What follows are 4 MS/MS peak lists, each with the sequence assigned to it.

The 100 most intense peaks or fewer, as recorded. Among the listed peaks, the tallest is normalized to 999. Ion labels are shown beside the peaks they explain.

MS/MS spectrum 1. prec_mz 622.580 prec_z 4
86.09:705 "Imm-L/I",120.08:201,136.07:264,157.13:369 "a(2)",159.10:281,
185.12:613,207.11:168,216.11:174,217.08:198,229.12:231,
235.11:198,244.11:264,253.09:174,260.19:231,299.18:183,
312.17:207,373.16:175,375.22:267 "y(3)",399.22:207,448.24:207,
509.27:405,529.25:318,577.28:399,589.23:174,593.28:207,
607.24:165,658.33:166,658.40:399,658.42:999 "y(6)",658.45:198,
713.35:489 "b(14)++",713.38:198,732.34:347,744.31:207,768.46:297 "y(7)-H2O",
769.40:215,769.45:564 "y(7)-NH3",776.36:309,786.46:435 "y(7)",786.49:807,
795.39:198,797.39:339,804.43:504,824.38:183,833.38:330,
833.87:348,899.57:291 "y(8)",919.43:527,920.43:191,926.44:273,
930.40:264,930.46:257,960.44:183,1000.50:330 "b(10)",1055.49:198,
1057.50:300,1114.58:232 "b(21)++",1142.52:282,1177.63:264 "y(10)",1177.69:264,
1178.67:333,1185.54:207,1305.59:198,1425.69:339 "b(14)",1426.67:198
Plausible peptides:
1. ALVSEEGEGKNPVDYIQGLLDLK	90%

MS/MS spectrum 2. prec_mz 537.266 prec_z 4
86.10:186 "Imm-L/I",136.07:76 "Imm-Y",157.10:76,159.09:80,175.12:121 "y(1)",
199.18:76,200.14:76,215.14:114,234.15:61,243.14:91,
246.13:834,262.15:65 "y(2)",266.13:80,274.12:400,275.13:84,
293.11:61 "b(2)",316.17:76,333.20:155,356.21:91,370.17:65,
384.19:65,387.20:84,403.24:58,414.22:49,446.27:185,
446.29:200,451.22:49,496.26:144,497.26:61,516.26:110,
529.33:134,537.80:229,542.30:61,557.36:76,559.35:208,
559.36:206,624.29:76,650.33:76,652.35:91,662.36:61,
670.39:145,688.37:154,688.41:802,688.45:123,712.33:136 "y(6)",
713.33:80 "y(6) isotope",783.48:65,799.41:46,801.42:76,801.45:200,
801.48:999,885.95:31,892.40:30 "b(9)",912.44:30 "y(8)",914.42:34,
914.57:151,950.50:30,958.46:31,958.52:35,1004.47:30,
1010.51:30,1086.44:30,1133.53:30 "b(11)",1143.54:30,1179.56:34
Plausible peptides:
1. YESSALPSGQLTSLSEYASR	90%

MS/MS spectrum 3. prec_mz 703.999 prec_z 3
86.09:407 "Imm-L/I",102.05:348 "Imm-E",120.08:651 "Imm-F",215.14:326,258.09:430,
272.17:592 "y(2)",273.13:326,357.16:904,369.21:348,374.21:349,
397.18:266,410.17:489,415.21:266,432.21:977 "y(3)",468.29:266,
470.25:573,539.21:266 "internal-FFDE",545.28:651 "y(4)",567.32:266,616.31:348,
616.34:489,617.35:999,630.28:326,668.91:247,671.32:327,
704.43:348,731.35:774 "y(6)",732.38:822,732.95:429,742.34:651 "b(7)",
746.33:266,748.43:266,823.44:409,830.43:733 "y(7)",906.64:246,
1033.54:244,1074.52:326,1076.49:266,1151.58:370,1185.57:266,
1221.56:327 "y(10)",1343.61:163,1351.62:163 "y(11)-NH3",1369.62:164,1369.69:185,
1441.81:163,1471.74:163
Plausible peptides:
1. NSAPC(cam)VIFFDEVDALC(cam)PR	90%

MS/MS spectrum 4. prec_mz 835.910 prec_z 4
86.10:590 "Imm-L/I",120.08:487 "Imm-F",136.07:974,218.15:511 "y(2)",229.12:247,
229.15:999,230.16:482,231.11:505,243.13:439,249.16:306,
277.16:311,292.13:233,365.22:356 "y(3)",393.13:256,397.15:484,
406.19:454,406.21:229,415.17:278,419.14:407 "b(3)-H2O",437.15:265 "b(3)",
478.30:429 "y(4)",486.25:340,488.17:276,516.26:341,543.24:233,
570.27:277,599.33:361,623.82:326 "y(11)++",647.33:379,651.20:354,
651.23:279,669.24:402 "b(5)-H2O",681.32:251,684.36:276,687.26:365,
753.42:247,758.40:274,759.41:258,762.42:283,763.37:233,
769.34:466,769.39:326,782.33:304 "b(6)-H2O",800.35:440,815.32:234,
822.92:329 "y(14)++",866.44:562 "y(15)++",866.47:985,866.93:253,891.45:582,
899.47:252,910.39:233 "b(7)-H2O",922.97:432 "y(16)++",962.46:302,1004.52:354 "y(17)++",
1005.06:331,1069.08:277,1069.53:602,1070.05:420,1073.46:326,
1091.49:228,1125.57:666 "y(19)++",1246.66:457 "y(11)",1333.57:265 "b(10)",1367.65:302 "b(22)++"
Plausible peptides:
1. EFC(cam)SYLQYLEYLSQNRPPPNAYELFAK	90%

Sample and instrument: The sample derives from Homo sapiens. Shotgun proteome profiling of a human induced pluripotent stem cell line using a long monolithic silica C18 column without prefractionation. Replicate injections were measured to build a protein database; no experimental comparison is designed. Cleavage enzyme: trypsin. Acquisition was done on TripleTOF 5600.